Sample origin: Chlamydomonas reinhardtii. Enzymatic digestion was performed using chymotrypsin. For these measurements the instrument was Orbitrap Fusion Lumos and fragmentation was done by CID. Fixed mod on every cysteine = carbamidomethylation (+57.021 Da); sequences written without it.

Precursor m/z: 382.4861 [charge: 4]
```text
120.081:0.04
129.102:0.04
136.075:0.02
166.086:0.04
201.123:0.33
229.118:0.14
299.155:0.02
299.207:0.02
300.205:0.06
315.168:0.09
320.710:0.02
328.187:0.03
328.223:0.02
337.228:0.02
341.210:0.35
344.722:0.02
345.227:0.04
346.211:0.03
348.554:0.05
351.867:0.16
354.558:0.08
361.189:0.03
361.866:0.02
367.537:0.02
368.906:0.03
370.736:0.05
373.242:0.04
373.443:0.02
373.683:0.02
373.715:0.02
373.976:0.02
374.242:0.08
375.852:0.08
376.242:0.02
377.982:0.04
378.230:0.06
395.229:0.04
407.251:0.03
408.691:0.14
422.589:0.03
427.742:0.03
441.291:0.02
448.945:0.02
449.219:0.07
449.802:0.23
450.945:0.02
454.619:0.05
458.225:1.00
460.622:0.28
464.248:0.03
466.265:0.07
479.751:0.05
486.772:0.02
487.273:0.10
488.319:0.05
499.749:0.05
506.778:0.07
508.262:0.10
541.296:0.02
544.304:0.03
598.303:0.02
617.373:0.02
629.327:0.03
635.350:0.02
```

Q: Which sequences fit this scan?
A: FKRKLPKYATKF
Posterior probability: 99%

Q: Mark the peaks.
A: {"460.622": "y11^3", "449.802": "b7^2", "315.168": "y5^2", "354.558": "b8^3", "466.265": "y4", "300.205": "b7^3", "378.230": "precursor-NH3^4", "454.619": "b11^3", "166.086": "y1", "120.081": "immonium F", "395.229": "y3", "377.982": "precursor-H2O^4", "464.248": "int(KYAT)", "427.742": "y7^2", "629.327": "y5", "617.373": "b10^2", "337.228": "b5^2", "441.291": "b7-NH3^2", "328.223": "b5-H2O^2", "136.075": "immonium Y"}

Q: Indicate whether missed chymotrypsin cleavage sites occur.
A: Cleavage did not occur after F1 and Y8; the total is 2.

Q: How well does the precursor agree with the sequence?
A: The theoretical m/z is 382.4856, which gives an error of +1.3 ppm.

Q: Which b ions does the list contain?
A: b5, b7, b8, b10 and b11.

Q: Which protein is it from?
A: ATP citrate synthase (CHLRE_02g088600v5, A0A2K3E135), residues 391 to 402.